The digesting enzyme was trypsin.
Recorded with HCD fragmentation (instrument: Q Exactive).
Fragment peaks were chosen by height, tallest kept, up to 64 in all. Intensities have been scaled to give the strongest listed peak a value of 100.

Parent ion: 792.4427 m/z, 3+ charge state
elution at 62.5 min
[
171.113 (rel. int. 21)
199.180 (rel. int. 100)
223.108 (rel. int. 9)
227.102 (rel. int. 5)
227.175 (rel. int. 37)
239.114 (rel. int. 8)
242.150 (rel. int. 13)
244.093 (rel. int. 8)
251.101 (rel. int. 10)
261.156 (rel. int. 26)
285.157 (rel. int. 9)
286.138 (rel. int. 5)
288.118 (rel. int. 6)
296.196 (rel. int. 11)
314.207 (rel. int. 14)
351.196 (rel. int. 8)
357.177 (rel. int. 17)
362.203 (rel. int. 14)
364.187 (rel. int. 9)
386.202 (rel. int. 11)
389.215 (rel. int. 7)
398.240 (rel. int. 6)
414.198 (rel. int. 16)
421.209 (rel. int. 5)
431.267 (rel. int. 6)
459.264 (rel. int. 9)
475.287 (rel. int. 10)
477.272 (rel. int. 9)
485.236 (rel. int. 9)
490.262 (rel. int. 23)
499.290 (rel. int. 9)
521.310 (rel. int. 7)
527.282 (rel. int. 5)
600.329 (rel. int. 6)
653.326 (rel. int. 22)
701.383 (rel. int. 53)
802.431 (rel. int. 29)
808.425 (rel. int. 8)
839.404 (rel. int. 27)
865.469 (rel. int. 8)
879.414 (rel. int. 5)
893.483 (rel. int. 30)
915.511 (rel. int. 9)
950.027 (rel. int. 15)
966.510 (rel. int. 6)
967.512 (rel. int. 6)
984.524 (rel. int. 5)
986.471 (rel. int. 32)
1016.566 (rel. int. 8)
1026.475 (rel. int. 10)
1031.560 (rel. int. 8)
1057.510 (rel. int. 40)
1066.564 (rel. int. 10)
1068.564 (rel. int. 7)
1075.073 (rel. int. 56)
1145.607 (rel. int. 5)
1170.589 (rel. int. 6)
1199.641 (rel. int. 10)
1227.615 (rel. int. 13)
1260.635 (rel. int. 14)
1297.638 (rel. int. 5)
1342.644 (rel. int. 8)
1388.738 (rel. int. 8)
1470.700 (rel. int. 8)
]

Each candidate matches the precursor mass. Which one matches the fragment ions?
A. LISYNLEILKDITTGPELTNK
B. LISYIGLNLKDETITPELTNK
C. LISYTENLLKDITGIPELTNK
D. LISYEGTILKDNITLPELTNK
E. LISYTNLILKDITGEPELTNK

LISYIGLNLKDETITPELTNK, labeled B.

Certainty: 0.99
Fragment annotation: {"y2 +NK": 261.156, "y3 +T": 362.203, "y4 +L": 475.287, "y6 +PE": 701.383, "y6^2": 351.196, "y7 +T": 802.431, "y8 +I": 915.511, "y9 +T": 1016.566, "y10 +E": 1145.607, "y11 +D": 1260.635, "y12 +K": 1388.738, "y14^2 +NL": 808.425, "y16^2 +GL": 893.483, "y17^2 +I": 950.027, "y18^2 +Y": 1031.560, "y19^2 +S": 1075.073, "b2 +LI": 227.175, "b3 +S": 314.207, "b4 +Y": 477.272, "y19-NH3^2": 1066.564, "b3-H2O": 296.196, "b4-H2O": 459.264, "a2": 199.180, "int IG": 171.113, "int SY-CO": 223.108, "int PE": 227.102, "int SY": 251.101, "int GLN": 285.157, "int ISY": 364.187, "int IGLN": 398.240, "int SYIG": 421.209}